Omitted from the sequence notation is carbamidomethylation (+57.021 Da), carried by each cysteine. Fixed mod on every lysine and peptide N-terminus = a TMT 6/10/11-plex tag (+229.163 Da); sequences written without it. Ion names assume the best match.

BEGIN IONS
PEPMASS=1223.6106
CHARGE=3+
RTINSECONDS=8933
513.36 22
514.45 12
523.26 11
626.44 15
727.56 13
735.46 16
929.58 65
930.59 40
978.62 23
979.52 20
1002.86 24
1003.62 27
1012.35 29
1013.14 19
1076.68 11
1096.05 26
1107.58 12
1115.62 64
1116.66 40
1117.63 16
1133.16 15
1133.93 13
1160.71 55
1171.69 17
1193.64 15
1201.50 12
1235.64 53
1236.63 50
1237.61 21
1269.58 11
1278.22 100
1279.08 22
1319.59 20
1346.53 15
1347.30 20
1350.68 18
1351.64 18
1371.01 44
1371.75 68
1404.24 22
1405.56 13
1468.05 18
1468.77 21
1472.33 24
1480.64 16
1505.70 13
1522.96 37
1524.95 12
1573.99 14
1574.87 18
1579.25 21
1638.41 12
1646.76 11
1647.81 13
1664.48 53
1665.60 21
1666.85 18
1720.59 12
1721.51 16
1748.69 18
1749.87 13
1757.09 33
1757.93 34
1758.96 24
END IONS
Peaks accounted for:
* 523.26 = y4
* 735.46 = y6 +IV
* 978.62 = y8 +NE
* 1107.58 = y9 +E
* 1235.64 = y10 +Q
* 1350.68 = y11 +D
* 1012.35 = y14^2 +KWE
* 1076.68 = y15^2 +E
* 1133.16 = y16^2 +I
* 1371.01 = y20^2
* 513.36 = b3 +LGL
* 626.44 = b4 +L
* 727.56 = b5 +T
* 929.58 = b7 +SD
* 1115.62 = b9 +AD
* 1646.76 = b13
* 1096.05 = b15^2 +KW
* 1346.53 = b19^2
* 1468.05 = b21^2 +NE
* 1573.99 = b23^2 +IV
* 930.59 = b7 isotope
* 1116.66 = b9 isotope
* 1236.63 = y10 isotope
* 1351.64 = y11 isotope
Best candidate: LGLLTSDADCEIEKWEDQENEIVQYGR
Confidence: very high
Protein's organism: Homo sapiens
Precursor neutral mass: 3667.810 Da

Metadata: Sample from Homo sapiens. Sample conditions: fraction: 2. The protein sample was treated with trypsin for digestion. The measurements used Orbitrap Fusion Lumos as the mass spectrometer and CID for fragmentation. Fragment masses are of low resolution, good to about 0.5 m/z.